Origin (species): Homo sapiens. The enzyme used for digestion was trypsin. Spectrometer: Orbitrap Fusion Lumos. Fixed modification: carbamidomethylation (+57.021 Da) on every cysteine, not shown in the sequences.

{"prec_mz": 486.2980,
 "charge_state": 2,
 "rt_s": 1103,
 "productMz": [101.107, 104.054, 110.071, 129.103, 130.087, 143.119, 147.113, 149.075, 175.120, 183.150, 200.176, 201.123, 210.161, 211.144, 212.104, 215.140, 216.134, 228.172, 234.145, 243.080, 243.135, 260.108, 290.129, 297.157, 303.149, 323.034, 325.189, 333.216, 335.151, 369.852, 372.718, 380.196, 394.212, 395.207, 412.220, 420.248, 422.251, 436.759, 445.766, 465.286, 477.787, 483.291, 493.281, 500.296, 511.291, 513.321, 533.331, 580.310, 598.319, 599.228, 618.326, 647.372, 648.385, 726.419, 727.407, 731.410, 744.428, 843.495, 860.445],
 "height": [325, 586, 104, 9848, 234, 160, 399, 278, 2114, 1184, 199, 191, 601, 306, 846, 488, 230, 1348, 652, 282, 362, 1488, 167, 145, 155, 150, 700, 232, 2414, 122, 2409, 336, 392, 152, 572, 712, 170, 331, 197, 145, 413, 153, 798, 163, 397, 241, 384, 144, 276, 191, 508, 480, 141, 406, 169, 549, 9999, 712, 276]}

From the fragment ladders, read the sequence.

The precursor's neutral mass is 970.581 Da, given m/z 486.2980 and charge 2+.

y ions read from the C-terminal end; the starting point is water plus a proton (19.018):
y1 147.113: +128.095 = K
y2 234.145: +87.032 = S
y3 333.216: +99.071 = V
y4 420.248: +87.032 = S
y5 533.331: +113.083 = L/I
y6 647.372: +114.041 = N
y7 744.428: +97.056 = P
y8 843.495: +99.067 = V
Final y -> MH+: 128.09 = K

Peptide match KVPNLSVSK; calc. mass 970.581 Da. Telling L from I takes more than these masses.

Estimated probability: 0.99
Ions assigned: {"a1": 101.11, "y1-H2O": 129.10, "y1-NH3": 130.09, "y1": 147.11, "a2": 200.18, "internal LS": 201.12, "b2-H2O": 210.16, "b2-NH3": 211.14, "internal PN": 212.10, "y2-H2O": 216.13, "b2": 228.17, "y2": 234.15, "internal PNL": 325.19, "y3": 333.22, "y7++": 372.72, "internal PNLS": 412.22, "y4": 420.25, "y8++": 422.25, "prec-NH3++": 477.79, "internal PNLSV": 511.29, "y5": 533.33, "internal PNLSVS": 598.32, "y6": 647.37, "y7-H2O": 726.42, "y7-NH3": 727.41, "y7": 744.43, "y8": 843.50}